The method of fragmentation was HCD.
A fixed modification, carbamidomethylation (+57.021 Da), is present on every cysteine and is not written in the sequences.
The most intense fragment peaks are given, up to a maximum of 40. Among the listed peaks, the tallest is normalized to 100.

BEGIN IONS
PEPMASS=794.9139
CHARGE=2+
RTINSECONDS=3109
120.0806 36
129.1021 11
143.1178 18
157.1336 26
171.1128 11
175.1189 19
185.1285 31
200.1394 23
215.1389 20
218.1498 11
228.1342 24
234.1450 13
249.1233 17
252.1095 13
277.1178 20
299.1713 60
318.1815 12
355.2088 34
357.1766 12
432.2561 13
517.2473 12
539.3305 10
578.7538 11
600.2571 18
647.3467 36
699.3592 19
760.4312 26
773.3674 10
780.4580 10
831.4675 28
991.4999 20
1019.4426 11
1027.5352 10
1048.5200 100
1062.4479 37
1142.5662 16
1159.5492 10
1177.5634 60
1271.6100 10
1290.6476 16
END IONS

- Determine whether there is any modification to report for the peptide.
  No, nothing to report.

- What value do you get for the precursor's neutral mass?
  A neutral mass of 1587.813 Da follows from (m/z − 1.00728) × 2.

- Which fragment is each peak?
  175.1189 is y1 +R; 432.2561 is y4 +GSL; 647.3467 is y6 +SQ; 760.4312 is y7 +L; 831.4675 is y8 +A; 991.4999 is y9 +C; 1048.5200 is y10 +G; 1177.5634 is y11 +E; 1290.6476 is y12 +L; 185.1285 is b2 +AL; 299.1713 is b3 +N; 1159.5492 is y11-18; 157.1336 is a2; 200.1394 is internal LN-28; 228.1342 is internal LN; 357.1766 is internal NLE

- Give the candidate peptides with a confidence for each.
  ALNLEGCALSQGSLR (confidence 0.90)

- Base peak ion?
  Ion y10 is the peak at m/z 1048.5200: the last 10 residues (GCALSQGSLR), charge 1+.